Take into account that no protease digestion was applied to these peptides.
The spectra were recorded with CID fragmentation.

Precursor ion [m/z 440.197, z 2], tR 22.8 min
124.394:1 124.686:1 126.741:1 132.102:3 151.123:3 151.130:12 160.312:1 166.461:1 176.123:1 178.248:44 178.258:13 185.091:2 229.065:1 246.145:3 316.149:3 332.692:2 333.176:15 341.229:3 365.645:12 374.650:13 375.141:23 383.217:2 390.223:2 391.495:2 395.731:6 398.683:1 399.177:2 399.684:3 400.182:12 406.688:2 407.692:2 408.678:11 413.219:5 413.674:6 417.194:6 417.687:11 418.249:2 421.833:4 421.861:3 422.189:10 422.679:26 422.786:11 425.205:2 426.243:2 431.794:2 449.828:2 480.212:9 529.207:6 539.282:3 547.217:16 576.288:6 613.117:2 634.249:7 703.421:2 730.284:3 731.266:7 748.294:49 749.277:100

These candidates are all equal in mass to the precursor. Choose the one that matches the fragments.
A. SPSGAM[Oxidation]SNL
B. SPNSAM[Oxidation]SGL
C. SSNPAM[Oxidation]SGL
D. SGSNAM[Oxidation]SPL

A, sequence SPSGAM[Oxidation]SNL. b and y ions matched: 9 for A, 3 for B, 2 for C and 2 for D.

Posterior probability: 0.99
Peak annotations: 132.102 = y1, 185.091 = b2, 246.145 = y2, 316.149 = y3-NH3, 333.176 = y3, 400.182 = b5, 480.212 = y4, 529.207 = b6-H2O, 547.217 = b6, 634.249 = b7, 730.284 = b8-H2O, 731.266 = b8-NH3, 748.294 = b8